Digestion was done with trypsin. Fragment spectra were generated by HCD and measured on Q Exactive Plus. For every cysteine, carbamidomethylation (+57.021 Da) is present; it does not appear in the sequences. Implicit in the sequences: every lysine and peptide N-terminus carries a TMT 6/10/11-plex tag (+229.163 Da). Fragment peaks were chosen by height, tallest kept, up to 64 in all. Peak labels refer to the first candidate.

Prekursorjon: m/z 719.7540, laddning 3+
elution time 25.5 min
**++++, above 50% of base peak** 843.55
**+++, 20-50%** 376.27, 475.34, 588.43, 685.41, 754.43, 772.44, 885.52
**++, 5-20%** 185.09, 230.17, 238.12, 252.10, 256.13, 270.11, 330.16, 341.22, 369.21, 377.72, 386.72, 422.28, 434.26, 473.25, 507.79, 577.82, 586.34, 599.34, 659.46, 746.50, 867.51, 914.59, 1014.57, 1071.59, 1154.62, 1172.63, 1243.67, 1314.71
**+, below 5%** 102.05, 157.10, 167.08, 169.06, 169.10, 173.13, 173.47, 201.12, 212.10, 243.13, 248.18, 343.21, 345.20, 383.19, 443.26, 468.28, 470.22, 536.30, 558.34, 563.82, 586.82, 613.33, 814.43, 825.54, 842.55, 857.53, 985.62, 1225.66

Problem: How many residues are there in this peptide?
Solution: 17 amino acid residues.

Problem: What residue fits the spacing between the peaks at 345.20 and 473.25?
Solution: The spacing of 128.05 matches glutamine (Q), whose residue mass is 128.06.

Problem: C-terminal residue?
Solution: K = lysine.

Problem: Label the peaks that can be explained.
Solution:
| m/z | ion |
|---|---|
| 376.27 | y_1+ |
| 475.34 | y_2+ |
| 588.43 | y_3+ |
| 659.46 | y_4+ |
| 746.50 | y_5+ |
| 843.55 | y_6+ |
| 422.28 | y_6++ |
| 914.59 | y_7+ |
| 985.62 | y_8+ |
| 345.20 | b_1+ |
| 473.25 | b_2+ |
| 586.34 | b_3+ |
| 685.41 | b_4+ |
| 772.44 | b_5+ |
| 885.52 | b_6+ |
| 1014.57 | b_7+ |
| 1071.59 | b_8+ |
| 1172.63 | b_9+ |
| 1243.67 | b_10+ |
| 1314.71 | b_11+ |
| 825.54 | y_6-H2O+ |
| 754.43 | b_5-H2O+ |
| 867.51 | b_6-H2O+ |
| 1154.62 | b_9-H2O+ |
| 1225.66 | b_10-H2O+ |
| 558.34 | a_3+ |
| 857.53 | a_6+ |
| 157.10 | int PS-CO |
| 167.08 | int PS-H2O |
| 169.10 | int AP |
| 173.13 | int SI-CO |
| 185.09 | int PS |
| 201.12 | int SI |
| 238.12 | int APS-H2O |
| 243.13 | int IE |
| 256.13 | int APS |
| 330.16 | int SIE |
| 341.22 | int QLV |
| 369.21 | int PSAI |
| 468.28 | int PSAIV |
| 102.05 | imm. E |
| 230.17 | cleaved tag |

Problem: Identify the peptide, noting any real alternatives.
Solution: DQLVSIEGTAAPSAIVK (high)

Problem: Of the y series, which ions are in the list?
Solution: y1, y2, y3, y4, y5, y6, y7 and y8.

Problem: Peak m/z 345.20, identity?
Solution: m/z 345.20 is assigned as b_1+, that is, the first residue (D), charge 1+.

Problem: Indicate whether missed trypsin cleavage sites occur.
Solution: Missed cleavages: none.

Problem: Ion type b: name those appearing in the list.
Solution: b1, b2, b3, b4, b5, b6, b7, b8, b9, b10 and b11.